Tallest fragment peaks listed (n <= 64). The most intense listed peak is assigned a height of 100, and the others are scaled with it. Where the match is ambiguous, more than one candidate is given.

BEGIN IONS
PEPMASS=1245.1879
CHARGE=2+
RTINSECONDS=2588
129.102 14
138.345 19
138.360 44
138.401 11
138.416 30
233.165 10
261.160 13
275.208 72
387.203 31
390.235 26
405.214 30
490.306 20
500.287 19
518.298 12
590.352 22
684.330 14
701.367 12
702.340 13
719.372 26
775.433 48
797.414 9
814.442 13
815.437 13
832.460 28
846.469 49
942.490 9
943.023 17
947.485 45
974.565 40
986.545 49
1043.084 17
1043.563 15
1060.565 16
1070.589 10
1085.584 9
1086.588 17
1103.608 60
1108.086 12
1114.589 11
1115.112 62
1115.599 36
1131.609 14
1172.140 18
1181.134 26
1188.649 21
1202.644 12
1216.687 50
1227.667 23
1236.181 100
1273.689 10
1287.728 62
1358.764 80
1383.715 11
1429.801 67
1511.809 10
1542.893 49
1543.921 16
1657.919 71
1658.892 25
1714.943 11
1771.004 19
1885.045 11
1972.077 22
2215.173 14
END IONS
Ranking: {"LFGSISNIDLAAAIEKAGQSIDKK": 0.99}
Modifications: none
Chemical formula: C110H185N29O36
Theoretical neutral mass: 2488.3537 Da
Explained intensity: 82%
Bonds covered: 21 of 23
Precursor neutral mass: 2488.361 Da
Order not shown by the fragments: G18-Q19, S20-I21
Explained peaks: 129.102 is y1-18, 233.165 is a2, 261.160 is b2, 275.208 is y2, 387.203 is b4-18, 390.235 is y3, 405.214 is b4, 490.306 is a5, 500.287 is b5-18, 518.298 is b5, 590.352 is y5, 701.367 is b7-18, 702.340 is b7-17, 719.372 is b7, 775.433 is y7, 814.442 is b8-18, 815.437 is b8-17, 832.460 is b8, 846.469 is y8, 943.023 is y18^2, 947.485 is b9, 974.565 is y9, 986.545 is y19^2, 1043.084 is y20^2, 1060.565 is b10, 1086.588 is y21^2, 1103.608 is y10, 1108.086 is b22^2, 1114.589 is b11-17, 1115.112 is y22^2, 1131.609 is b11, 1172.140 is b23^2, 1188.649 is y23^2, 1202.644 is b12, 1216.687 is y11, 1236.181 is precursor-18^2, 1273.689 is b13, 1287.728 is y12, 1358.764 is y13, 1429.801 is y14, 1542.893 is y15, 1657.919 is y16, 1714.943 is b17, 1771.004 is y17, 1885.045 is y18, 1972.077 is y19, 2215.173 is b22

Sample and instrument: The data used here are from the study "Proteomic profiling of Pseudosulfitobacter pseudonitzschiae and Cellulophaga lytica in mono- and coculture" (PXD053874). The study's record names Cellulophaga lytica and Pseudosulfitobacter pseudonitzschiae. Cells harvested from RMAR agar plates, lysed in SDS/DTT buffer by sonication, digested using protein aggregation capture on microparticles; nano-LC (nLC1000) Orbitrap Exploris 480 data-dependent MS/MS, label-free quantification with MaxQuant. The proteins underwent trypsin digestion. Recorded with HCD fragmentation (instrument: Orbitrap Exploris 480).